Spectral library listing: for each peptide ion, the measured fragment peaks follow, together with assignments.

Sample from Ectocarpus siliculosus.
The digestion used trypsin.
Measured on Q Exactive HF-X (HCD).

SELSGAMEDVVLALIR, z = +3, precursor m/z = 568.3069
120.081 ... 0.238
123.117 ... 0.060
124.081 ... 0.076
129.103 ... 0.101
133.086 ... 0.205
136.076 ... 0.159
141.102 ... 0.071
146.094 ... 0.052
147.113 ... 0.103
154.050 ... 0.049
157.133 ... 0.059 "int. LA-CO"
171.077 ... 0.061
173.128 ... 0.050 "int. LS-CO"
175.119 ... 0.263 "y1"
177.113 ... 0.047
183.148 ... 0.042
185.129 ... 0.102 "int. LA"
185.166 ... 0.146 "int. VL-CO"
187.109 ... 0.074 "int. DV-CO"
189.088 ... 0.242 "a2"
199.181 ... 0.050
201.124 ... 0.240 "int. LS"
202.107 ... 0.115
213.160 ... 0.080 "int. VL"
215.103 ... 0.057 "int. DV"
215.139 ... 0.047
216.098 ... 0.102 "int. SGA"
217.082 ... 0.388 "b2"
227.067 ... 0.054 "int. ED-H2O"
229.119 ... 0.101
238.119 ... 0.060
245.076 ... 0.084 "int. ED"
258.145 ... 0.065 "int. LSG"
261.091 ... 0.057 "int. ME"
271.177 ... 0.045 "y2-NH3"
284.189 ... 0.048
285.184 ... 0.066
288.203 ... 0.130 "y2"
302.276 ... 0.126
329.189 ... 0.057
330.167 ... 0.078 "b3"
367.259 ... 0.049
376.117 ... 0.099 "int. MED"
401.288 ... 0.266 "y3"
417.197 ... 0.044 "b4"
472.325 ... 0.675 "y4"
527.243 ... 0.099 "b6-H2O"
543.327 ... 0.050
545.261 ... 0.159 "b6"
585.409 ... 1.000 "y5"
591.207 ... 0.084
656.408 ... 0.066
658.286 ... 0.045 "b7-H2O"
669.400 ... 0.045
676.295 ... 0.079 "b7"
684.477 ... 0.666 "y6"
687.441 ... 0.046
704.289 ... 0.074
783.539 ... 0.110 "y7"
897.565 ... 0.055
898.577 ... 0.155 "y8"
913.543 ... 0.052
920.356 ... 0.183 "b9"
1027.613 ... 0.096 "y9"
Confidence in the match: 99%

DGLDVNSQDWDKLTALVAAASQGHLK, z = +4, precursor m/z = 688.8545
201.088 ... 0.072
201.123 ... 0.191 "int. LD-CO"
202.107 ... 0.057
214.119 ... 0.057 "int. VN"
214.980 ... 0.138
215.102 ... 0.099 "int. DV"
229.118 ... 0.110 "int. LD"
240.134 ... 0.101
258.145 ... 0.171 "a3"
260.196 ... 0.082 "y2"
284.196 ... 0.069 "int. ALV"
286.140 ... 0.258 "b3"
302.283 ... 0.072
343.159 ... 0.056
370.707 ... 0.079 "y7²⁺"
383.157 ... 0.069 "b4-H2O"
401.166 ... 0.283 "b4"
406.224 ... 0.107 "y8²⁺"
441.743 ... 0.081 "y9²⁺"
442.239 ... 0.068
454.283 ... 0.118 "y4"
472.240 ... 0.071 "a5"
487.235 ... 0.068
500.232 ... 0.053 "b5"
523.258 ... 0.059
571.272 ... 0.055
580.278 ... 0.059
582.336 ... 0.135 "y5"
594.297 ... 0.055
623.292 ... 0.079
637.316 ... 0.073
642.796 ... 0.065
643.291 ... 0.065
651.814 ... 0.055
665.336 ... 0.054
668.021 ... 0.066
669.370 ... 0.427 "y6"
678.315 ... 0.144
705.331 ... 0.122
736.376 ... 0.102
740.404 ... 0.575 "y7"
743.860 ... 0.062
791.408 ... 0.163
793.417 ... 0.074
811.442 ... 0.672 "y8"
821.379 ... 0.058 "b15-NH3²⁺"
830.403 ... 0.079
864.453 ... 0.076
874.403 ... 0.053
882.479 ... 1.000 "y9"
887.469 ... 0.084
904.433 ... 0.061
906.442 ... 0.065
919.466 ... 0.079
922.463 ... 0.054
981.547 ... 0.399 "y10"
1094.627 ... 0.086 "y11"
1142.526 ... 0.064
1159.539 ... 0.120
1165.671 ... 0.054 "y12"
1272.612 ... 0.068
1371.662 ... 0.062
1373.642 ... 0.088
1486.706 ... 0.065
Confidence in the match: 99%

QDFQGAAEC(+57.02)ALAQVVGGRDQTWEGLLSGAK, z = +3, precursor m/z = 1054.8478
226.083 ... 0.122 "b2-H2O"
244.092 ... 0.354 "b2"
276.133 ... 0.200 "int. FQ"
362.201 ... 0.187 "y4"
373.152 ... 0.140 "b3-H2O"
374.134 ... 0.160 "b3-NH3"
391.161 ... 0.408 "b3"
408.188 ... 0.097
412.220 ... 0.122
475.290 ... 0.105 "y5"
501.207 ... 0.163 "b4-H2O"
502.197 ... 0.177 "b4-NH3"
509.273 ... 0.263
519.219 ... 0.184 "b4"
559.215 ... 0.488 "b5-NH3"
630.250 ... 0.236 "b6-NH3"
645.402 ... 0.186 "y7"
662.325 ... 0.144
663.328 ... 0.146
701.288 ... 0.126 "b7-NH3"
787.900 ... 0.250 "y15²⁺"
788.403 ... 0.294 "y15²⁺ M+1"
801.455 ... 0.202
837.435 ... 0.203 "y16²⁺"
886.966 ... 0.200 "y17²⁺"
942.457 ... 0.114
950.991 ... 0.142 "y18²⁺"
951.500 ... 0.226 "y18²⁺ M+1"
960.491 ... 0.101
986.519 ... 0.280 "y19²⁺"
987.503 ... 0.148
1037.497 ... 0.105
1043.068 ... 0.149 "y20²⁺"
1043.527 ... 0.283
1046.015 ... 0.102
1048.838 ... 0.588 "precursor-H2O³⁺"
1066.559 ... 0.097
1067.547 ... 0.098
1078.588 ... 0.258 "y21²⁺"
1079.073 ... 0.274
1079.558 ... 0.117
1083.512 ... 0.115
1131.482 ... 0.181
1158.596 ... 0.530 "y22²⁺"
1170.582 ... 0.122
1171.599 ... 0.280 "y11-H2O"
1172.600 ... 0.307 "y11-NH3"
1176.596 ... 0.100
1189.600 ... 0.099 "y11"
1214.590 ... 0.145 "y23-NH3²⁺"
1222.609 ... 0.098
1223.119 ... 0.640 "y23²⁺"
1258.636 ... 0.921 "y24²⁺"
1294.156 ... 0.279 "y25²⁺"
1295.627 ... 0.136
1322.652 ... 1.000 "y26²⁺"
1378.172 ... 0.171 "y27-NH3²⁺"
1386.686 ... 0.251 "y27²⁺"
1387.672 ... 0.293
1420.669 ... 0.127
1426.762 ... 0.202
1460.217 ... 0.121 "y28²⁺"
1461.177 ... 0.221
1518.737 ... 0.117
Confidence in the match: 99%

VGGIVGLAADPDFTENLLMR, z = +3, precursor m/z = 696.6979
147.113 ... 0.111
157.097 ... 0.125 "b2"
159.092 ... 0.130
171.113 ... 0.159 "int. GI"
173.128 ... 0.440
175.119 ... 0.522 "y1"
177.113 ... 0.418
185.092 ... 0.153 "int. DP-CO"
185.165 ... 0.166
201.124 ... 0.206
213.087 ... 0.548 "int. DP"
214.119 ... 0.267 "b3"
228.134 ... 0.225 "int. NL"
242.149 ... 0.201 "int. GLA"
244.166 ... 0.126
258.109 ... 0.257 "int. AAD"
299.207 ... 0.625 "a4"
302.283 ... 0.154
306.159 ... 0.389 "y2"
313.187 ... 0.114 "int. GLAA"
327.203 ... 0.563 "b4"
328.114 ... 0.124 "int. DPD"
360.155 ... 0.130 "int. PDF"
381.239 ... 0.164
384.223 ... 0.140
398.277 ... 0.136 "a5"
419.244 ... 0.430 "y3"
426.272 ... 0.195 "b5"
428.215 ... 0.152
449.774 ... 0.111
483.293 ... 0.133 "b6"
497.308 ... 0.221
527.286 ... 0.122
532.329 ... 0.199 "y4"
568.369 ... 0.163
571.321 ... 0.619
596.374 ... 0.241 "b7"
603.363 ... 0.176
609.299 ... 0.124 "y10-H2O²⁺"
609.799 ... 0.168 "y10-NH3²⁺"
612.371 ... 0.147
618.313 ... 0.324 "y10²⁺"
645.898 ... 0.188
646.371 ... 0.665 "y5"
653.836 ... 0.132
654.899 ... 0.115
667.412 ... 0.135 "b8"
678.852 ... 0.208
679.408 ... 0.128
688.428 ... 0.194
719.357 ... 0.114
775.415 ... 0.833 "y6"
853.473 ... 0.179 "b10"
876.460 ... 1.000 "y7"
878.454 ... 0.147
957.449 ... 0.123
1017.476 ... 0.136
1018.475 ... 0.151
1023.529 ... 0.531 "y8"
1065.549 ... 0.214 "b12"
1138.555 ... 0.232 "y9"
1217.586 ... 0.158
1218.584 ... 0.167 "y10-NH3"
1235.610 ... 0.549 "y10"
Confidence in the match: 99%